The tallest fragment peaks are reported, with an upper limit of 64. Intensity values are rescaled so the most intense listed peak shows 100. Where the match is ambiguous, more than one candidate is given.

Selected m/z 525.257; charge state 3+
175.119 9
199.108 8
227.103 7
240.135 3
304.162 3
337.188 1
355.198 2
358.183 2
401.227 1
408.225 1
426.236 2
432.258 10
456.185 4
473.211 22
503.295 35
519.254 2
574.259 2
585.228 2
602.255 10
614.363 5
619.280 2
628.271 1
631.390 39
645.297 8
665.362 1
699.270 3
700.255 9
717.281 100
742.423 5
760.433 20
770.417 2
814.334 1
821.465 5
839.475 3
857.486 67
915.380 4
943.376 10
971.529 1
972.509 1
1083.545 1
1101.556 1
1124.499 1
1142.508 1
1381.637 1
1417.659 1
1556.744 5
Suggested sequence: RSNDEDPEKAKER [99%]
Mods: none | Explained intensity: 93% | Bonds covered: 11 of 12 | Protein: Stress-induced-phosphoprotein 1 (sti-1, O16259) | Precursor neutral mass: 1572.749 Da | Order taken from the database: S2-N3
What each peak is: 717.28 [b6], 857.49 [y7], 631.39 [y5], 503.30 [y4], 473.21 [b4], 760.43 [y6], 602.26 [b5], 432.26 [y3], 943.38 [b8], 175.12 [y1], 700.26 [b6-NH3], 199.11 [PE-CO internal], 227.10 [PE internal], 742.42 [y6-H2O], 614.36 [y5-NH3], 915.38 [a8], 456.19 [b4-NH3], 304.16 [y2], 699.27 [b6-H2O], 839.48 [y7-H2O], 358.18 [b3], 519.25 [parent-H2O+++], 585.23 [b5-NH3], 574.26 [a5], 355.20 [PEK internal], 426.24 [PEKA internal], 814.33 [b7], 1142.51 [b10], 1101.56 [y9], 1124.50 [b10-H2O], 1083.55 [y9-H2O], 972.51 [y8], 1417.66 [y12], 337.19 [PEK-H2O internal], 1381.64 [b12-H2O]

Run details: The sample under study is from Caenorhabditis elegans. Conditions of this sample: strain: syp-4::ha(ie29); gfp::cosa-1(meIs8); genotype: HA-tagged SYP-4, GFP-tagged COSA-1; material: meiotic nuclei from germline; time: young adult (48 hours after L1); medium: peptone-enriched nematode growth medium with E. coli OP50; treatment: bait: anti-HA antibody (SYP-4::HA); extract: anti-HA immunoprecipitation, in-gel digestion. Proteins were proteolysed with chymotrypsin.